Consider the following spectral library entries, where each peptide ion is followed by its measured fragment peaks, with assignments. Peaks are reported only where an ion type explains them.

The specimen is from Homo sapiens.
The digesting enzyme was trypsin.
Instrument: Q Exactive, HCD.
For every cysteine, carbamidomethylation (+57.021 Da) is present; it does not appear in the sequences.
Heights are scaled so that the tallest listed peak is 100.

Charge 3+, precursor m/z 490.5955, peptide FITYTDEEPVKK
102.0561 16 Imm-E
120.0823 100 Imm-F
129.1037 91 y1-H2O
130.0876 11 y1-NH3
136.0775 26 Imm-Y
147.1145 27 y1
233.1677 56 a2
261.1632 10 b2
275.2112 9 y2
325.2262 9 int. PVK
471.3354 19 y4
473.2547 8 y8 2+
554.7841 9 y9 2+
945.5063 39 y8
Match probability: 99%